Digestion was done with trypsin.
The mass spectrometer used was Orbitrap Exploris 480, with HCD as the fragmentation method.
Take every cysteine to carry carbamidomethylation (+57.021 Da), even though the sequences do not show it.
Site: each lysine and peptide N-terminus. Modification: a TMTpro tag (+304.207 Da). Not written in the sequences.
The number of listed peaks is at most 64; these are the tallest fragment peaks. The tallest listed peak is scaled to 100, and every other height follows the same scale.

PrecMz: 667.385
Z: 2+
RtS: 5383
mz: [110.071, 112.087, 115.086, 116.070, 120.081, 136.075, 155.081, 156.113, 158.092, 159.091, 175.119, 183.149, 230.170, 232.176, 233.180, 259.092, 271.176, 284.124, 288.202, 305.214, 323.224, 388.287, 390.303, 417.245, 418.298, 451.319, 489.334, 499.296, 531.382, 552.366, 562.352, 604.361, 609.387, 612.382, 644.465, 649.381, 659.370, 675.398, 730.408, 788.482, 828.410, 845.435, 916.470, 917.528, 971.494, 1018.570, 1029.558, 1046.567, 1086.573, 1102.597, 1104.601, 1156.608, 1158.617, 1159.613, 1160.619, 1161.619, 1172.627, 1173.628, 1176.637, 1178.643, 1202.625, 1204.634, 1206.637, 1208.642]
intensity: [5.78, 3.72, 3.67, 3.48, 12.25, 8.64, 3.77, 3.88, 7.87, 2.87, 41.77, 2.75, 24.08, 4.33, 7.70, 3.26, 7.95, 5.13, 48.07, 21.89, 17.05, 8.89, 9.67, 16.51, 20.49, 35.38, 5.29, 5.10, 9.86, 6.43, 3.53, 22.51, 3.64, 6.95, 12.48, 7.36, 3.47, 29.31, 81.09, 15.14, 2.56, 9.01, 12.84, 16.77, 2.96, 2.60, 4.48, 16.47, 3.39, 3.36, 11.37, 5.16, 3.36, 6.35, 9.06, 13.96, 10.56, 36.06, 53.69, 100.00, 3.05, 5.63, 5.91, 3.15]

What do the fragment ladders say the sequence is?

The precursor, m/z 667.385 with charge state 2+, has neutral mass 1332.755 Da.

y ions, from the C-terminus, starting at water plus a proton (19.018):
y1 175.119: +156.101 = R
y2 288.202: +113.083 = L/I
y3 417.245: +129.043 = E
y5 659.370: +242.125 = possibly E + L/I
y6 730.408: +71.038 = A
y7 845.435: +115.027 = D
y8 916.470: +71.035 = A
From: last y ion; to: whole peptide (MH+); difference: 417.29 = L/I with the terminal +304.21

b series, N-terminal residue first, counted from a proton (1.007):
b1 418.298: +417.291 = L/I with the terminal +304.21
b2 489.334: +71.036 = A
b3 604.361: +115.027 = D
b4 675.398: +71.037 = A
b5 788.482: +113.084 = L/I
b6 917.528: +129.046 = possibly E
b7 1046.567: +129.039 = E
From the end of the b ladder to the whole peptide (MH+, less water): 269.19 = possibly L/I + R

From these steps alone: LADAL[129.046 Da]ELR. I and L are not distinguished.

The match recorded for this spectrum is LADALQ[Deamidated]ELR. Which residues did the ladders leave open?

- Q[Deamidated]: calculated 129.043, observed 129.046
The whole peptide comes to 1332.757 Da, against 1332.755 measured.

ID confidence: 0.99
Marked peaks:
- y1, 175.119
- y2, 288.202
- y3, 417.245
- y5, 659.370
- y6, 730.408
- y7, 845.435
- y8, 916.470
- b1, 418.298
- b2, 489.334
- b3, 604.361
- b4, 675.398
- b5, 788.482
- b6, 917.528
- b7, 1046.567
- y1-17, 158.092
- y2-17, 271.176
- y7-17, 828.410
- a1, 390.303
- a7, 1018.570
- internal-Q[Deamidated]E, 259.092
- imm. R-17, 112.087
- intact tag, 305.214